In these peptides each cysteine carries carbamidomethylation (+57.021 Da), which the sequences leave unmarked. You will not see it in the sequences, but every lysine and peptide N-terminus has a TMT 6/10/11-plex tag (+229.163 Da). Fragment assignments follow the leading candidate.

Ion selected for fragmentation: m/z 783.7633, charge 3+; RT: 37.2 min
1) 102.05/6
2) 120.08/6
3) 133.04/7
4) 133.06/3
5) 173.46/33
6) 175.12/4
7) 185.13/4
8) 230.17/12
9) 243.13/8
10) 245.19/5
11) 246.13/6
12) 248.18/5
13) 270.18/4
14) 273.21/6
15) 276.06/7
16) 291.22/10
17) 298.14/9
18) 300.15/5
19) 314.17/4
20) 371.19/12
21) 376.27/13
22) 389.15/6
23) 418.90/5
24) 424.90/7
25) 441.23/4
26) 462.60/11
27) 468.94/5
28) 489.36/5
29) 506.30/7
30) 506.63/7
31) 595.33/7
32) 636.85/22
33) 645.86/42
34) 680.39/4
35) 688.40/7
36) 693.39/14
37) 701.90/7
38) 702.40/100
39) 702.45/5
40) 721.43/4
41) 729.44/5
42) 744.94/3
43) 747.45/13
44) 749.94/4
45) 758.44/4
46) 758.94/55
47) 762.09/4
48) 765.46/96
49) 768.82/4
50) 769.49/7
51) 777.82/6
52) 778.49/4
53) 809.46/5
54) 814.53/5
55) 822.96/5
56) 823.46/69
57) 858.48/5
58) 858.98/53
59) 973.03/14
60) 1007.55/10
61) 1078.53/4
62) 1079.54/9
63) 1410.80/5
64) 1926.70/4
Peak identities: y2 +IL 245.19, b2 +KD 702.45, b8(2+) 595.33, b9(2+) +T 645.86, b10(2+) +L 702.40, b11(2+) +L 758.94, b12(2+) +E 823.46, b13(2+) +A 858.98, b15(2+) +LD 973.03, b9-H2O(2+) 636.85, b10-H2O(2+) 693.39, b11-H2O(2+) 749.94, internal AL 185.13, internal LE 243.13, internal DC 276.06, internal ALD 300.15, internal LEA 314.17, internal LDC 389.15, Imm-E 102.05, Imm-C(cam) 133.04, tag ion 230.17
Candidate: KDGNASGTTLLEALDCIL
Probability correct: 0.99
Alternative assignments: none
Modified residues: only the fixed ones
Backbone bonds with an ion: 9 of 17
Neutral mass: 2348.268 Da
Cleavage: one end was not made by the enzyme

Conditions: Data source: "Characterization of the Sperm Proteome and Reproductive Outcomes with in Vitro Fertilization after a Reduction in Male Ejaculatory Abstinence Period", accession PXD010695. The sample under study is from Homo sapiens. Sample details: material: sperm from semen; clinical group: normal. Digestion was done with trypsin. Fragmentation by HCD; spectra measured on Orbitrap Fusion.